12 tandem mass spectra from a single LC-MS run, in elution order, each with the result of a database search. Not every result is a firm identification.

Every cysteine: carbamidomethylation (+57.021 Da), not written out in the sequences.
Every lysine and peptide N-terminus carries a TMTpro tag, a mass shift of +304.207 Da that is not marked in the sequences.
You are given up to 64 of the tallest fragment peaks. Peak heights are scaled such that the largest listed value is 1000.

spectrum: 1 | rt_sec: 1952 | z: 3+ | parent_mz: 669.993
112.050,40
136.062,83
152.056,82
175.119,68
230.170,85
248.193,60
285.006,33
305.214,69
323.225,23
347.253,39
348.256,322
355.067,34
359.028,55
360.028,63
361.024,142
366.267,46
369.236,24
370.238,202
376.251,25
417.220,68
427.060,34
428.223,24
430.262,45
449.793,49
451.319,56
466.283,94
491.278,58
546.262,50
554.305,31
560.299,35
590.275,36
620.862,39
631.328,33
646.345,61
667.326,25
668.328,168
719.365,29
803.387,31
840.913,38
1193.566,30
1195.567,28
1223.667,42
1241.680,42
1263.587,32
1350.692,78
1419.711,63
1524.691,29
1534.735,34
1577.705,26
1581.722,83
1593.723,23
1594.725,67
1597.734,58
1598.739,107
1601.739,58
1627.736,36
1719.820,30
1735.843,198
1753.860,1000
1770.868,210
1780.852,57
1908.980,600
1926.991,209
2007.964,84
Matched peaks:
ion	m/z
y1	175.12
y4	417.22
y5	546.26
y7++	554.31
y10	1350.69
b1	376.25
b2	491.28
b11	1719.82
y11-H3PO4	1419.71
y12-H3PO4	1534.74
b3-H3PO4	560.30
b6-H3PO4	803.39
a1	348.26
p	2007.96
tag ion	305.21
Proposed sequence: ADS(ph)GGEKEEGANR (confidence 98%)
Mods: phosphorylation on S3

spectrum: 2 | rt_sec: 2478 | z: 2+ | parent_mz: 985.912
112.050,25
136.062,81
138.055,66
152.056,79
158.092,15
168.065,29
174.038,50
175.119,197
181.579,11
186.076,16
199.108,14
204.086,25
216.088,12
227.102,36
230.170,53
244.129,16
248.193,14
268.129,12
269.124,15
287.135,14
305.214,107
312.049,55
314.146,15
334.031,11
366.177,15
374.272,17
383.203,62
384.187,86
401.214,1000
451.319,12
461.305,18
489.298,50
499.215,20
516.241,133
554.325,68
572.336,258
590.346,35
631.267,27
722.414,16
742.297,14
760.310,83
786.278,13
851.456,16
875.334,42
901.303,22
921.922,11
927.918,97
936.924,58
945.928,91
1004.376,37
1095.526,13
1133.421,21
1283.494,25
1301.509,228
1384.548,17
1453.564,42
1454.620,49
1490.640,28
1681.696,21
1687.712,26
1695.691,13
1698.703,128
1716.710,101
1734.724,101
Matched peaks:
ion	m/z
y1	175.12
y3	401.21
y4	516.24
y5	631.27
y6	760.31
y7	875.33
y8	1004.38
y9	1133.42
y11	1301.51
b2	489.30
y1-NH3	158.09
y2-NH3	287.14
y3-H2O	383.20
y3-NH3	384.19
y4-NH3	499.22
y6-H2O	742.30
y11-H2O	1283.49
y12-H3PO4	1384.55
b3-H3PO4	572.34
a1	374.27
a2	461.31
p-H3PO4++	936.92
int PE-CO	199.11
int PE	227.10
tag ion	305.21
Proposed sequence: PST(ph)PAEEDEDDPER (confidence 99%)
Mods: phosphorylation on T3

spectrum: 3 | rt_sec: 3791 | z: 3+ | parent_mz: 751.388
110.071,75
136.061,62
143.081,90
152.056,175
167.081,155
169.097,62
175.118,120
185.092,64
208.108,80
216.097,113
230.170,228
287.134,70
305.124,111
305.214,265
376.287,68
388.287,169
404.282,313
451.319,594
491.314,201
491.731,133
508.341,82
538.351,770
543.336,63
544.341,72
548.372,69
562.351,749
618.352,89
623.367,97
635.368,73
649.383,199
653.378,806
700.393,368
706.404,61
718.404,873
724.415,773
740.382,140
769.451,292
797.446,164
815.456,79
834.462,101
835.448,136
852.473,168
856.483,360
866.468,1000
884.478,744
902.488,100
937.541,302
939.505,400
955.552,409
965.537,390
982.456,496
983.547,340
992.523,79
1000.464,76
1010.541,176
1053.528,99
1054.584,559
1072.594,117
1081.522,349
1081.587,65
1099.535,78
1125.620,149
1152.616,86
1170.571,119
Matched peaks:
ion	m/z
y1	451.32
y2	538.35
y3	653.38
y4	724.42
y5	852.47
y6	939.51
y7	1010.54
y8	1081.59
y9	1152.62
b1	404.28
b2	491.31
b3	562.35
b4	649.38
b7	1000.46
b8	1099.54
b9	1170.57
y3-H2O	635.37
y4-H2O	706.40
y5-H2O	834.46
y5-NH3	835.45
y7-H2O	992.52
b3-H2O	544.34
b6-H3PO4	815.46
b7-H3PO4	902.49
b7-H2O	982.46
b8-H2O	1081.52
b9-H3PO4	1072.59
a1	376.29
int AA	143.08
int PS-H2O	167.08
int PS	185.09
int SQ	216.10
int ASQ	287.13
tag ion	305.21
Proposed sequence: VSASS(ph)PSVAAASQADSK selected as M+1 (confidence 98%)
Mods: phosphorylation on S5

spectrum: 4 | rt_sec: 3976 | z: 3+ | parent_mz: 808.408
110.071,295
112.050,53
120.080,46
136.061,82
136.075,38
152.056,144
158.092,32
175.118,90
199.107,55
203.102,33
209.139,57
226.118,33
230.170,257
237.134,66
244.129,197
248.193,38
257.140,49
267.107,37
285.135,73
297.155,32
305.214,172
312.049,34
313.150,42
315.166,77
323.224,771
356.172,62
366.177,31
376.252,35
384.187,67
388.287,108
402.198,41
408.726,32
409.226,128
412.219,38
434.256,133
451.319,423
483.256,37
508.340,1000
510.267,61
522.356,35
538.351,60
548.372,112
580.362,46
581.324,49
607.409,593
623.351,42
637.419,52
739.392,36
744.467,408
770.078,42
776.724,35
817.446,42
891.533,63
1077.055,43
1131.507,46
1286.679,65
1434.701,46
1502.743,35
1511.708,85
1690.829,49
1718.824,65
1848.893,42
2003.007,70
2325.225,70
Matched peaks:
ion	m/z
y1	451.32
y2	508.34
y3	607.41
y4	744.47
y5	891.53
b13-H3PO4	1434.70
b15-H3PO4	1718.82
int HV-CO	209.14
int HV	237.13
int FH-CO	257.14
int FH	285.14
int AFH	356.17
imm(H)	110.07
imm(F)	120.08
tag ion	305.21
Proposed sequence: SGVAS(ph)VESSSGEAFHVGK (confidence 50%); else SGVASVESSS(ph)GEAFHVGK (confidence 10%); else SGVASVES(ph)SSGEAFHVGK (confidence 10%); else SGVASVESS(ph)SGEAFHVGK (confidence 5%)
These differ only in where the modification sits.

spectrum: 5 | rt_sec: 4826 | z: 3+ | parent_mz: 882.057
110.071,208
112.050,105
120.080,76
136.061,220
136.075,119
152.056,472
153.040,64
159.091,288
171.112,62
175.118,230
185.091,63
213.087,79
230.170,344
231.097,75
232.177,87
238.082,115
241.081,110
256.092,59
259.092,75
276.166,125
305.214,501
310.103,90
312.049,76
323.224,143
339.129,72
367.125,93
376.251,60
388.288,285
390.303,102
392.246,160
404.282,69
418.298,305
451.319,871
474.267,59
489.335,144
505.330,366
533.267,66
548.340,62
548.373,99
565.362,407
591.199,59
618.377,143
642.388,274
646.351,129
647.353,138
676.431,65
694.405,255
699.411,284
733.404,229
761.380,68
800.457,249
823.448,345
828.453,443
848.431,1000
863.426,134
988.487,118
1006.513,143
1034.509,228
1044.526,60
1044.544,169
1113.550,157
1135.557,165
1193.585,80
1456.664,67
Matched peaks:
ion	m/z
y1	451.32
y2	565.36
y3	694.41
y4	823.45
b1	418.30
b2	489.34
b3	618.38
b4	733.40
b5	848.43
b6	1034.51
b7	1135.56
y2-NH3	548.34
a1	390.30
a6	1006.51
imm(W)	159.09
tag ion	305.21
Proposed sequence: LAEDDWTGM(ox)ES(ph)GEEENK (confidence 95%)
Mods: oxidation on M9 and phosphorylation on S11

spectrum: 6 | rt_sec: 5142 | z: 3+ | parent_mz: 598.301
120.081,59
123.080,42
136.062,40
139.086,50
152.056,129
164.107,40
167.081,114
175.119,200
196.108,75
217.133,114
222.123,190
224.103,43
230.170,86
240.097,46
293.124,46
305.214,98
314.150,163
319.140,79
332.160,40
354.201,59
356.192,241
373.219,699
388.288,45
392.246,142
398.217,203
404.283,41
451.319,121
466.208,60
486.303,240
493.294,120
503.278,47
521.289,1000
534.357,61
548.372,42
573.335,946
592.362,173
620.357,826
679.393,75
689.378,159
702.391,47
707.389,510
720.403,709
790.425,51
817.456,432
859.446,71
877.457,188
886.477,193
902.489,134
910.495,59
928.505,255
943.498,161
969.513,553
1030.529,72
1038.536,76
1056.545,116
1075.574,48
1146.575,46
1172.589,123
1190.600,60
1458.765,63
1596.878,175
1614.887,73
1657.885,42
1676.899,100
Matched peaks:
ion	m/z
y1	175.12
y3	373.22
y4	486.30
y5	573.34
y6	720.40
y7	817.46
b1	392.25
b2	521.29
b3	620.36
b4	707.39
y3-NH3	356.19
y6-H2O	702.39
y8-H3PO4	886.48
b2-H2O	503.28
b4-H2O	689.38
b5-H2O	790.43
b6-H3PO4	877.46
a2	493.29
a3	592.36
a4	679.39
int PFS-H2O	314.15
int PFS	332.16
imm(F)	120.08
tag ion	305.21
Proposed sequence: SEVSTS(ph)PFSIPTR selected as M+1 (confidence 98%)
Mods: phosphorylation on S6

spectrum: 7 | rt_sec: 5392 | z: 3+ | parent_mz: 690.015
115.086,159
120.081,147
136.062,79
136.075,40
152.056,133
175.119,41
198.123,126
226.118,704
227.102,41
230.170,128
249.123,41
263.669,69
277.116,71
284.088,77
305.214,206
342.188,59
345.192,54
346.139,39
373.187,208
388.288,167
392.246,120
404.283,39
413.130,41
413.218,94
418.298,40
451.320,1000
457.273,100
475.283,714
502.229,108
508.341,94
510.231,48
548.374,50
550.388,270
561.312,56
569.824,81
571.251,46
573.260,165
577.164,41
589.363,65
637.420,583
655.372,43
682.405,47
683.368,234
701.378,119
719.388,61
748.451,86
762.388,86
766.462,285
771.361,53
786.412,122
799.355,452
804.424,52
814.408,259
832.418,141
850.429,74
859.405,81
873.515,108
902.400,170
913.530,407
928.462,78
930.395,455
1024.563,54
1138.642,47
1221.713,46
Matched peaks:
ion	m/z
y1	451.32
y2	550.39
y3	637.42
y4	766.46
y5	913.53
y5++	457.27
y7	1138.64
y7++	569.82
b1	392.25
b2	573.26
b4	799.36
b5	930.40
y4-H2O	748.45
y6-NH3	1024.56
y7-NH3++	561.31
b2-H3PO4	475.28
b4-H3PO4	701.38
b5-H3PO4	832.42
a4	771.36
a5	902.40
int PQ-CO	198.12
int PQ	226.12
int PE	227.10
int FE-CO	249.12
int FE	277.12
int PQF	373.19
int PQFE	502.23
imm(F)	120.08
tag ion	305.21
Proposed sequence: ST(ph)PEMPQFESVK (confidence 98%)
Mods: phosphorylation on T2

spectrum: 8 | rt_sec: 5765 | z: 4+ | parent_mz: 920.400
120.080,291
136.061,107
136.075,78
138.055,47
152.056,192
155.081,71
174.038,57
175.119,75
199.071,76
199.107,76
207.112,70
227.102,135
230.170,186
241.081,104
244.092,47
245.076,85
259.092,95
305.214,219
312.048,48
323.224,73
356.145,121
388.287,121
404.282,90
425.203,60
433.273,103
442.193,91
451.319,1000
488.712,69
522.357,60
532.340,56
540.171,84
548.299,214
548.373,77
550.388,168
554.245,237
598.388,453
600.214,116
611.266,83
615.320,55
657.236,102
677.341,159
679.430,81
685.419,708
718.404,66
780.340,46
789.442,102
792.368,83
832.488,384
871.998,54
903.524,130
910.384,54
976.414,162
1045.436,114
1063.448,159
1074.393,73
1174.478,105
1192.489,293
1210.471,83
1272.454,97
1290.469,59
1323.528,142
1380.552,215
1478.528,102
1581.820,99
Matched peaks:
ion	m/z
y1	451.32
y2	598.39
y3	685.42
y4	832.49
y5	903.52
b1	433.27
b2	548.30
b3	677.34
b4	792.37
b6	1074.39
b8	1290.47
b10	1478.53
b6-H3PO4	976.41
b7-H3PO4	1063.45
b8-H3PO4	1192.49
b8-H2O	1272.45
b9-H3PO4	1323.53
b10-H3PO4	1380.55
int PT	199.11
int EP	227.10
int EE-H2O	241.08
int DGA	244.09
int DE	245.08
int EE	259.09
int EEP	356.15
int PTEEP	554.25
int PEEED	600.21
int PEEEDG	657.24
imm(F)	120.08
tag ion	305.21
Proposed sequence: QDEDS(ph)DSEMGP(ox)PTEEPEEEDGAAFSFK selected as M+1 (confidence 30%); else QDEDS(ph)DSEMGPP(ox)TEEPEEEDGAAFSFK selected as M+1 (confidence 30%); else QDEDS(ph)DSEMGPPTEEP(ox)EEEDGAAFSFK selected as M+1 (confidence 30%)
These differ only in where the modification sits.

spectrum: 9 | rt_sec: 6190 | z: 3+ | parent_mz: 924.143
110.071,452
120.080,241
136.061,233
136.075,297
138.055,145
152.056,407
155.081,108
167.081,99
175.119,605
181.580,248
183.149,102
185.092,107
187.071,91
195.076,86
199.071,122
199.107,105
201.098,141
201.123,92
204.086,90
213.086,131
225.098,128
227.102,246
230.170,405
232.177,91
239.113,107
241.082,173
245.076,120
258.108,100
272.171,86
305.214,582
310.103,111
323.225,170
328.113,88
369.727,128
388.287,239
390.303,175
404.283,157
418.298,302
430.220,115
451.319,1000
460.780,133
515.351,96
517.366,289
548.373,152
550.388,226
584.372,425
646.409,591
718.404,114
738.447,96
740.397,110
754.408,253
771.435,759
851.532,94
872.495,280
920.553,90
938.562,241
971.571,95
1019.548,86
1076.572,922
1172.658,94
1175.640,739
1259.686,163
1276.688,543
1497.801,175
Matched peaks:
ion	m/z
y1	175.12
y7	771.44
y9	1019.55
y10	1076.57
y11	1175.64
y12	1276.69
b2	515.35
y7-NH3	754.41
b3-H3PO4	584.37
b5-H3PO4	738.45
b6-H3PO4	851.53
b7-H3PO4	938.56
b9-H3PO4	1172.66
b10-H3PO4	1259.69
b12-H3PO4	1497.80
int PG	155.08
int TP	199.11
int LS	201.12
int SH	225.10
int HT	239.11
imm(H)	110.07
imm(F)	120.08
imm(Y)	136.08
tag ion	305.21
Proposed sequence: PIS(ph)PGLSYASHTVGFTPPTSLTR (confidence 99%)
Mods: phosphorylation on S3

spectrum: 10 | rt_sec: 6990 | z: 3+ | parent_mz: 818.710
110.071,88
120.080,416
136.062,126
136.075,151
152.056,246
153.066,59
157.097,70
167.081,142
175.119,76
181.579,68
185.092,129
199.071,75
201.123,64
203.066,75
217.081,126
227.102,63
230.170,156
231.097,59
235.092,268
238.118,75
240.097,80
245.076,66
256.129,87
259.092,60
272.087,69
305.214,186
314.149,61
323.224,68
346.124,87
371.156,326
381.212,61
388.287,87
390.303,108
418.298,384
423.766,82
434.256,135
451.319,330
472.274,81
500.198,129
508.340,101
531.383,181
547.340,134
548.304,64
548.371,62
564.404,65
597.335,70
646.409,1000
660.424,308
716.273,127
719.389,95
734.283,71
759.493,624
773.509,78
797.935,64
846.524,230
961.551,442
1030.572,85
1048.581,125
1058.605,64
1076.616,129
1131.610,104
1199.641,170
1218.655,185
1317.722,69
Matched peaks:
ion	m/z
y2	235.09
y7	734.28
b1	418.30
b2	531.38
b3	646.41
b4	759.49
b5	846.52
b6	961.55
b7	1048.58
y2-H2O	217.08
y3-H2O	346.12
y7-H2O	716.27
b7-H2O	1030.57
b8-H2O	1131.61
b9-H2O	1218.66
b10-H2O	1317.72
a1	390.30
int PS-CO	157.10
int PS-H2O	167.08
int PS	185.09
int LS	201.12
int SD	203.07
int ET	231.10
int PSA-H2O	238.12
int DE	245.08
int PSA	256.13
int PSAD	371.16
int PSADE	500.20
imm(F)	120.08
tag ion	305.21
Proposed sequence: LLDLSDSTSVAS(ph)FPSADETD (confidence 40%); else LLDLSDSTS(ph)VASFPSADETD (confidence 30%); else LLDLSDST(ph)SVASFPSADETD (confidence 15%); else LLDLSDSTSVASFPS(ph)ADETD (confidence 5%)
These differ only in where the modification sits.

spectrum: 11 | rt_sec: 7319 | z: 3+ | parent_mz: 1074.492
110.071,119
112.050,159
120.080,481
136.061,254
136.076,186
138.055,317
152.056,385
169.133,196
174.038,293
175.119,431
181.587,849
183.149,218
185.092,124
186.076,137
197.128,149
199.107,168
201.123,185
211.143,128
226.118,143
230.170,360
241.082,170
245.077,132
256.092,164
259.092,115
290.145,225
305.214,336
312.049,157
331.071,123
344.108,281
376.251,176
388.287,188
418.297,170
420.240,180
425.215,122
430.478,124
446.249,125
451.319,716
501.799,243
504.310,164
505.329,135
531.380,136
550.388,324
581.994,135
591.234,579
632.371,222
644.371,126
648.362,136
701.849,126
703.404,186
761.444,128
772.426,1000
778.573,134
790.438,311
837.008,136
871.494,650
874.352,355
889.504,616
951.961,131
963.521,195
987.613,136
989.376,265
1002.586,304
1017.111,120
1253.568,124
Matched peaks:
ion	m/z
y1	175.12
y2	290.15
y5	591.23
b1	376.25
b2	504.31
b3	632.37
b4	703.40
b5	790.44
b6	889.50
b7	1002.59
y8-H3PO4	874.35
y9-H3PO4	989.38
b5-H2O	772.43
b6-H2O	871.49
imm(F)	120.08
tag ion	305.21
Proposed sequence: AQQASVLANVAQAFESDVDVS(ph)DGEDDR selected as M+1 (confidence 90%)
Mods: phosphorylation on S21

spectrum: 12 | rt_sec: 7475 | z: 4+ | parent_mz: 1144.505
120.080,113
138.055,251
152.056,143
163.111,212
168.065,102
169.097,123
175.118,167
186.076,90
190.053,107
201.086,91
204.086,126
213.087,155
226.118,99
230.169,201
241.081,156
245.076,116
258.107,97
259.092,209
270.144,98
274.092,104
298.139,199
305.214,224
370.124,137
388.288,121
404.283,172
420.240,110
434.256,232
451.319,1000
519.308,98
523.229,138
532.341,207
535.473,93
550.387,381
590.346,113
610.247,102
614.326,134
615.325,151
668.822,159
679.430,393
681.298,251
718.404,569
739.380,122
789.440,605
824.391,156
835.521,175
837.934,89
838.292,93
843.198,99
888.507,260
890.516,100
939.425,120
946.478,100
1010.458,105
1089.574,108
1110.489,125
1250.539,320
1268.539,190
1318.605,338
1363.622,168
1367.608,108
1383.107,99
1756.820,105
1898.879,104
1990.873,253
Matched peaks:
ion	m/z
y1	175.12
y4	523.23
y6	681.30
y9	1010.46
y11	1268.54
y12	1367.61
b1	434.26
b5	824.39
b6	939.43
b8	1110.49
b10-H3PO4	1250.54
b11-H3PO4	1363.62
b17-H3PO4	1990.87
int TPA	270.14
int PAE	298.14
imm(F)	120.08
tag ion	305.21
Proposed sequence: ETSSDN(deam)GNAS(ph)LPDAENTPAEFSSLTLSSVEESLEGTSCTR (confidence 90%)
Mods: deamidation on N6 and phosphorylation on S10

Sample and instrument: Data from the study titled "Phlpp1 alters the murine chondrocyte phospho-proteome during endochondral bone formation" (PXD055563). The analysed material came from Mus musculus. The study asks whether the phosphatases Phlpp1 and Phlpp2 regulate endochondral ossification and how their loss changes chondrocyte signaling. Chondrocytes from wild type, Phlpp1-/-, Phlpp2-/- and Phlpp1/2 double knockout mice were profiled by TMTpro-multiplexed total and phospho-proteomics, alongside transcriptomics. Sample details: material: chondrocytes; extract: phosphopeptide enriched (Fe-NTA); fraction: 07. Digestion protease: trypsin. Source instrument: Orbitrap Fusion Lumos.